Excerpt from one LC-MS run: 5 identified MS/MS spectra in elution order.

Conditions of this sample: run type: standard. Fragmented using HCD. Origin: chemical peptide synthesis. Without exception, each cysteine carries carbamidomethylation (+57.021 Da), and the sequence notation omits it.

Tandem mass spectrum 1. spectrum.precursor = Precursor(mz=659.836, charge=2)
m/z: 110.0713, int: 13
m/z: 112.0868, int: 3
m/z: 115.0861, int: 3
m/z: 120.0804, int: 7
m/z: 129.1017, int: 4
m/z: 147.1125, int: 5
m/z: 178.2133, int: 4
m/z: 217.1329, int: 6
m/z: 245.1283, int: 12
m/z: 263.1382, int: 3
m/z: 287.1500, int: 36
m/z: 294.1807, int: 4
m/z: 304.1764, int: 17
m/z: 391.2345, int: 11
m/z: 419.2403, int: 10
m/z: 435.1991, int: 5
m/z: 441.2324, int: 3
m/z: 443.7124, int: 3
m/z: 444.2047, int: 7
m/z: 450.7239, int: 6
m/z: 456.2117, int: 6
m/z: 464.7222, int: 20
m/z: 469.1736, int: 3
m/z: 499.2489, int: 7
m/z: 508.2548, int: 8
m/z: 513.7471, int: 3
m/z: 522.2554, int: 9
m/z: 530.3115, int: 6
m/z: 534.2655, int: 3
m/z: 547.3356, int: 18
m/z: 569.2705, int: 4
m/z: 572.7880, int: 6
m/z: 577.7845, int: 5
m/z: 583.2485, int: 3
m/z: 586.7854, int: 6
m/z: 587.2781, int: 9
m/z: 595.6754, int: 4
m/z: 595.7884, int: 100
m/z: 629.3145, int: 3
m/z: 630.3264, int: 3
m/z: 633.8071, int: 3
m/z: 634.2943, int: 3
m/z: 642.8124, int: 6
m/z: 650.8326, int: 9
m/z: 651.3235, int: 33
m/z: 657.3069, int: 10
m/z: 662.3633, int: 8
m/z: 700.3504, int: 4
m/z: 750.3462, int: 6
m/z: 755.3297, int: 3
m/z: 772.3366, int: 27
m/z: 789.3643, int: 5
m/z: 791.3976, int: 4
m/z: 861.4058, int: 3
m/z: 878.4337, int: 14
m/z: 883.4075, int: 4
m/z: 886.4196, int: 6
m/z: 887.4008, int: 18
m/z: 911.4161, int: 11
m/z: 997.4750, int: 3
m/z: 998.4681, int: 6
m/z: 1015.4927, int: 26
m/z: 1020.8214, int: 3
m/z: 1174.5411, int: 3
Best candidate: FRHSEDRPFK
Confidence in the match: secure, 99%
Alternative assignments: none close
Explained intensity: 58%
Bond coverage: 8 of 9
Assignments:
110.0713 → imm H
112.0868 → imm R-NH3
120.0804 → imm F
129.1017 → y1-H2O
147.1125 → y1
217.1329 → int(PF-CO)
245.1283 → int(PF)
287.1500 → b2-NH3
294.1807 → y2
304.1764 → b2
391.2345 → y3
441.2324 → b3
456.2117 → b7-NH3++
464.7222 → b7++
499.2489 → y8-H2O++
508.2548 → y8++
530.3115 → y4-NH3
547.3356 → y4
577.7845 → b9-H2O++
586.7854 → b9++
629.3145 → a5
650.8326 → precursor-H2O++
651.3235 → precursor-NH3++
657.3069 → b5
662.3633 → y5
772.3366 → b6
791.3976 → y6
861.4058 → y7-NH3
878.4337 → y7
911.4161 → b7-NH3
997.4750 → y8-H2O
998.4681 → y8-NH3
1015.4927 → y8

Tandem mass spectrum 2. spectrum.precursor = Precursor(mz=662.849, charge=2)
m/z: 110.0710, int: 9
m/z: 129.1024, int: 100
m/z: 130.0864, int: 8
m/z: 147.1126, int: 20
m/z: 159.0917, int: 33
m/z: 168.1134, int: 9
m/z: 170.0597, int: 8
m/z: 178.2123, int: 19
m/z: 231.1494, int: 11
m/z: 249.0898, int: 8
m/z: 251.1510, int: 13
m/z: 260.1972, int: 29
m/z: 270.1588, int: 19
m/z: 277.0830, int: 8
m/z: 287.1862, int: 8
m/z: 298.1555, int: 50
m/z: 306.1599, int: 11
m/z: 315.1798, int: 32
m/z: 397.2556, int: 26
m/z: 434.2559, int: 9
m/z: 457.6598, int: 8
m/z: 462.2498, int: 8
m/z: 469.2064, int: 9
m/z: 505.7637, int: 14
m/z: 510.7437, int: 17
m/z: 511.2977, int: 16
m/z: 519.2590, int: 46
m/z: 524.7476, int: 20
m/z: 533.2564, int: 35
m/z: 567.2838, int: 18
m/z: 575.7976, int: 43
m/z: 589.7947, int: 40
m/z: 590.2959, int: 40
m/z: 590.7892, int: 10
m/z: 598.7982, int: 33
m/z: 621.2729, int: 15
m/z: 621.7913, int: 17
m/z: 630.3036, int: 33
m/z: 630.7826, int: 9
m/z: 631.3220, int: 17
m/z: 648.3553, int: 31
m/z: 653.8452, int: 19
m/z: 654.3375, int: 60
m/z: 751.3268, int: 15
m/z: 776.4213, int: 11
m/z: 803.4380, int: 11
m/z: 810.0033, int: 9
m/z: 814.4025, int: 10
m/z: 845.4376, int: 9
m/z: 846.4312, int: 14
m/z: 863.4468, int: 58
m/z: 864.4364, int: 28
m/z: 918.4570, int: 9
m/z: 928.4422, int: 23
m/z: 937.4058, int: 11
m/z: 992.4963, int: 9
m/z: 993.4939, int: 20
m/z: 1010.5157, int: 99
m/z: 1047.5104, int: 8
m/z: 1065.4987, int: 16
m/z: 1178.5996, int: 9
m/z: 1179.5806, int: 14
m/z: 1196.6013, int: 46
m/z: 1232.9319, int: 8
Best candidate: KWFSQHNHLK
Confidence in the match: secure, 99%
Alternative assignments: none close
Explained intensity: 71%
Bond coverage: 9 of 9
Assignments:
110.0710 → imm H
129.1024 → y1-H2O
130.0864 → y1-NH3
147.1126 → y1
159.0917 → imm W
251.1510 → int(HL)
260.1972 → y2
287.1862 → a2
298.1555 → b2-NH3
315.1798 → b2
397.2556 → y3
434.2559 → a3
462.2498 → b3
505.7637 → y8++
511.2977 → y4
524.7476 → b8-NH3++
533.2564 → b8++
589.7947 → b9++
590.2959 → y9-NH3++
598.7982 → y9++
631.3220 → y5-NH3
648.3553 → y5
653.8452 → precursor-H2O++
654.3375 → precursor-NH3++
776.4213 → y6
814.4025 → b6
845.4376 → y7-H2O
846.4312 → y7-NH3
863.4468 → y7
928.4422 → b7
992.4963 → y8-H2O
993.4939 → y8-NH3
1010.5157 → y8
1065.4987 → b8
1178.5996 → b9
1179.5806 → y9-NH3
1196.6013 → y9

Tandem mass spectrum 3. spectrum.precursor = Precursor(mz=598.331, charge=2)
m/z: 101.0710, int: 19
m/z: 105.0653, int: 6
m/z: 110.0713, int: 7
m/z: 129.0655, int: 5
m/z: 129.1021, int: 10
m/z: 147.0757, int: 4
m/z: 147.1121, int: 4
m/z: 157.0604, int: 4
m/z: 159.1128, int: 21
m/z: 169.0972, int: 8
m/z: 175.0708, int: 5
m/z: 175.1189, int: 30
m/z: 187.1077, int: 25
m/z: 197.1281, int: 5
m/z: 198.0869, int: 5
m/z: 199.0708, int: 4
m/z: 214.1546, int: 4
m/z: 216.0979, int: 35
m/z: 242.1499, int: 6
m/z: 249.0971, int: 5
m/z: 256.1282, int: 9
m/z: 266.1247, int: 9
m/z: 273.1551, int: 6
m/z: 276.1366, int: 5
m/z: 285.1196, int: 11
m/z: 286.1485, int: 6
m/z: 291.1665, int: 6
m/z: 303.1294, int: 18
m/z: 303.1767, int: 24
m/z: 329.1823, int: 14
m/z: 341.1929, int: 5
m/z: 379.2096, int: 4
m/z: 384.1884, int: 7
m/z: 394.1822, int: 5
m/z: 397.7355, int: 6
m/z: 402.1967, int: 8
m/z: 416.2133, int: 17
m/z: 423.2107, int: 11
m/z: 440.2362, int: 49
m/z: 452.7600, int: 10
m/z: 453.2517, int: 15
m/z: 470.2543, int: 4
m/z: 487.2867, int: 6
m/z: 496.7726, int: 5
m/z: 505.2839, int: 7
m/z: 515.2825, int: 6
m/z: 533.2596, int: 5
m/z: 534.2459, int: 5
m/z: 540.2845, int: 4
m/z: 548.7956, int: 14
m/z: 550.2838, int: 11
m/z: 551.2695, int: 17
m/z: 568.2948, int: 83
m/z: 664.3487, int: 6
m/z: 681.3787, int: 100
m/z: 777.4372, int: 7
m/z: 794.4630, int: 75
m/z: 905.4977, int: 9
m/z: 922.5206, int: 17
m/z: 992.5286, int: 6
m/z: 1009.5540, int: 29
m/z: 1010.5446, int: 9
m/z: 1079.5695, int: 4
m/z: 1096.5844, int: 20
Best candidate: VSSQLIQHQR
Confidence in the match: secure, 99%
Alternative assignments: none close
Explained intensity: 89%
Bond coverage: 9 of 9
Assignments:
101.0710 → imm Q
110.0713 → imm H
147.0757 → int(SS-CO)
157.0604 → int(SS-H2O)
159.1128 → a2
169.0972 → b2-H2O
175.0708 → int(SS)
175.1189 → y1
187.1077 → b2
198.0869 → int(SQ-H2O)
214.1546 → int(QL-CO)
216.0979 → int(SQ)
242.1499 → int(QL)
256.1282 → b3-H2O
266.1247 → int(QH)
285.1196 → int(SSQ-H2O)
286.1485 → y2-NH3
303.1294 → int(SSQ)
303.1767 → y2
329.1823 → int(SQL)
341.1929 → y5++
379.2096 → int(IQH)
384.1884 → b4-H2O
394.1822 → int(QHQ)
397.7355 → y6++
402.1967 → b4
416.2133 → int(SSQL)
423.2107 → y3-NH3
440.2362 → y3
453.2517 → y7-NH3++
487.2867 → a5
505.2839 → y8++
515.2825 → b5
540.2845 → y9-NH3++
548.7956 → y9++
550.2838 → y4-H2O
551.2695 → y4-NH3
568.2948 → y4
664.3487 → y5-NH3
681.3787 → y5
777.4372 → y6-NH3
794.4630 → y6
905.4977 → y7-NH3
922.5206 → y7
992.5286 → y8-NH3
1009.5540 → y8
1096.5844 → y9

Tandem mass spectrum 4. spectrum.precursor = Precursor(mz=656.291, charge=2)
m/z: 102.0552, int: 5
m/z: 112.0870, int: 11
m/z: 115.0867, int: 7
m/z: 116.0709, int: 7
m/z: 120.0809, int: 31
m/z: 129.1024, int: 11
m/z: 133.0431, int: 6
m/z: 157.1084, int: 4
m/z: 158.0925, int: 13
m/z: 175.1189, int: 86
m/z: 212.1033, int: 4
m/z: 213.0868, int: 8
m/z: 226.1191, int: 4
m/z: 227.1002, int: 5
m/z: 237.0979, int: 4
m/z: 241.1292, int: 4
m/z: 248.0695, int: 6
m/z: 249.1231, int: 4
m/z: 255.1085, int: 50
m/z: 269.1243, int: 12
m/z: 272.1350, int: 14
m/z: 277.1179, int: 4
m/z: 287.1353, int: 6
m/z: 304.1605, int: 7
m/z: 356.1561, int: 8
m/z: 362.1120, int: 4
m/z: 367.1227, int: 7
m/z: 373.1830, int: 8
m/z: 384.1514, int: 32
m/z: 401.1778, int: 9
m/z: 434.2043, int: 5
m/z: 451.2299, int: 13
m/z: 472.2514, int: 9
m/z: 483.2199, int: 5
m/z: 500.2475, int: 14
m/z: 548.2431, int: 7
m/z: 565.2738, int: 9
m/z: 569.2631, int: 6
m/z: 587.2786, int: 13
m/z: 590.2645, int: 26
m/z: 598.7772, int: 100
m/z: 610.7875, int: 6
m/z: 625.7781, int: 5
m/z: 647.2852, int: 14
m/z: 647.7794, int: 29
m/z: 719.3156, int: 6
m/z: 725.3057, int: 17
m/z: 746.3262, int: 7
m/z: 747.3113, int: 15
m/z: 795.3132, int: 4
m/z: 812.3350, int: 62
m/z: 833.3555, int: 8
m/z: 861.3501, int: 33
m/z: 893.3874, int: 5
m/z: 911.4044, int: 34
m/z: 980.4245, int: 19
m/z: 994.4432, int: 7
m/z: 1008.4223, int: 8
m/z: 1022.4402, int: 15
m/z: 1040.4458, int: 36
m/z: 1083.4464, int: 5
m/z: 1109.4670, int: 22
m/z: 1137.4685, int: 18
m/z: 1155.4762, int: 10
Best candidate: DREVSCNFER
Confidence in the match: secure, 99%
Alternative assignments: none close
Explained intensity: 87%
Bond coverage: 9 of 9
Assignments:
102.0552 → imm E
112.0870 → imm R-NH3
120.0809 → imm F
133.0431 → imm C(cam)
157.1084 → y1-H2O
158.0925 → y1-NH3
175.1189 → y1
248.0695 → int(SC)
249.1231 → int(FE-CO)
255.1085 → b2-NH3
272.1350 → b2
277.1179 → int(FE)
287.1353 → y2-NH3
304.1605 → y2
362.1120 → int(SCN)
373.1830 → a3
384.1514 → b3-NH3
401.1778 → b3
434.2043 → y3-NH3
451.2299 → y3
472.2514 → a4
483.2199 → b4-NH3
500.2475 → b4
548.2431 → y4-NH3
565.2738 → y4
569.2631 → b5-H2O
587.2786 → b5
590.2645 → y9-NH3++
598.7772 → y9++
647.2852 → precursor-H2O++
647.7794 → precursor-NH3++
719.3156 → a6
725.3057 → y5
747.3113 → b6
795.3132 → y6-NH3
812.3350 → y6
833.3555 → a7
861.3501 → b7
893.3874 → y7-H2O
911.4044 → y7
980.4245 → a8
1008.4223 → b8
1022.4402 → y8-H2O
1040.4458 → y8
1109.4670 → a9
1137.4685 → b9

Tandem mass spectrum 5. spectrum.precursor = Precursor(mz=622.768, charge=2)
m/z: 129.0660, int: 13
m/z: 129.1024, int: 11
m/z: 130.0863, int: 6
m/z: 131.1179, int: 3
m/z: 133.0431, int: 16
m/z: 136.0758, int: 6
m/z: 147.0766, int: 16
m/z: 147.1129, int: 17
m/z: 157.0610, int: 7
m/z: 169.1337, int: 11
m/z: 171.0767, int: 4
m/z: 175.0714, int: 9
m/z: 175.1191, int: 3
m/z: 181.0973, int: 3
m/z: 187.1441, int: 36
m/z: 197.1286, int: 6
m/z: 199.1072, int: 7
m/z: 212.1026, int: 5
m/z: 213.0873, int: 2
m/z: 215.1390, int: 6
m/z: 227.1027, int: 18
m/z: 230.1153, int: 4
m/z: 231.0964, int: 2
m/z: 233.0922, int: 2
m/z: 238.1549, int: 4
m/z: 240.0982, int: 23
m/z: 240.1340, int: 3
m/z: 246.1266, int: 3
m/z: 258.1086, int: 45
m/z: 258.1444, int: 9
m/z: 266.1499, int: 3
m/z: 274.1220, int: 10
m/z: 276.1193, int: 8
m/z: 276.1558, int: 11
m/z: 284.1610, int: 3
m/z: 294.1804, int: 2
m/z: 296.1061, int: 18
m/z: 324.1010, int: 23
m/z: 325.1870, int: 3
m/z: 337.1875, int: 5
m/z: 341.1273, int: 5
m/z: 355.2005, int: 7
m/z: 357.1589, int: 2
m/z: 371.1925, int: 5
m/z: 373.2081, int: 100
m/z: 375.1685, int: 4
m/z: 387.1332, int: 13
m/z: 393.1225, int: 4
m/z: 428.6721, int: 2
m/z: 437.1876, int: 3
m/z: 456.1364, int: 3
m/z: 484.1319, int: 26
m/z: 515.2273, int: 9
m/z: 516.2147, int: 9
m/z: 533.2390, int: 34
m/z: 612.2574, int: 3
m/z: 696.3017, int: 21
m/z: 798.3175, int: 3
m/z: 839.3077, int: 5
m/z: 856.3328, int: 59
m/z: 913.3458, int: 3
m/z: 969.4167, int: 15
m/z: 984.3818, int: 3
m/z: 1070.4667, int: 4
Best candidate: SSTICYCPEK
Confidence in the match: secure, 99%
Alternative assignments: none close
Explained intensity: 83%
Bond coverage: 8 of 9
Assignments:
129.1024 → y1-H2O
130.0863 → y1-NH3
133.0431 → imm C(cam)
136.0758 → imm Y
147.0766 → a2
147.1129 → y1
157.0610 → b2-H2O
175.0714 → b2
187.1441 → int(TI-CO)
197.1286 → int(TI-H2O)
199.1072 → int(PE-CO)
215.1390 → int(TI)
227.1027 → int(PE)
246.1266 → int(IC-CO)
258.1086 → b3-H2O
258.1444 → y2-H2O
274.1220 → int(IC)
276.1193 → b3
276.1558 → y2
296.1061 → int(CY-CO)
324.1010 → int(CY)
355.2005 → y3-H2O
357.1589 → int(TIC-H2O)
371.1925 → b4-H2O
373.2081 → y3
375.1685 → int(TIC)
387.1332 → int(CPE)
428.6721 → y6++
437.1876 → int(ICY)
484.1319 → int(CYC)
515.2273 → y4-H2O
516.2147 → y4-NH3
533.2390 → y4
696.3017 → y5
839.3077 → y6-NH3
856.3328 → y6
969.4167 → y7
1070.4667 → y8